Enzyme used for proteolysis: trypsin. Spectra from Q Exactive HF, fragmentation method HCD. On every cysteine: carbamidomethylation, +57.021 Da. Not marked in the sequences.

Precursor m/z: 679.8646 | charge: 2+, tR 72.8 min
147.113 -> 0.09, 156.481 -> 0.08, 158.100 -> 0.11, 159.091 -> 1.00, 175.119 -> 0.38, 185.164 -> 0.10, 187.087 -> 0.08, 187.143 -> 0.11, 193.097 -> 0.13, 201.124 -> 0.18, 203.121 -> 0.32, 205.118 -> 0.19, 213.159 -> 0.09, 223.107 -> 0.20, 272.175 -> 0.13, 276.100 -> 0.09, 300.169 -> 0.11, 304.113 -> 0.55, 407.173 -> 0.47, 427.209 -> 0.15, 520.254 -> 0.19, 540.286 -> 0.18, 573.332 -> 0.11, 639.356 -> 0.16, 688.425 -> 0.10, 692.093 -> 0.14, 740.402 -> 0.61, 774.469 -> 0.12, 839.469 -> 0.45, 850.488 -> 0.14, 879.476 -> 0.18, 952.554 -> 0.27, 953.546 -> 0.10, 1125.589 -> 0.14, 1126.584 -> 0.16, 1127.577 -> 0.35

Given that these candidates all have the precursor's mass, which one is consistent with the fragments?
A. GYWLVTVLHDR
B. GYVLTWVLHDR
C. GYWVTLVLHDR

Option: A; peptide: GYWLVTVLHDR.

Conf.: 99%
Fragment assignments: imm(W) at 159.091, y6 at 740.402, b3 at 407.173, y7 at 839.469, y1 at 175.119, y8 at 952.554, b4 at 520.254, y4 at 540.286, internal-VT at 201.124, y5 at 639.356, internal-WL-CO at 272.175, a2 at 193.097, internal-WL at 300.169, internal-LV-CO at 185.164, internal-LV at 213.159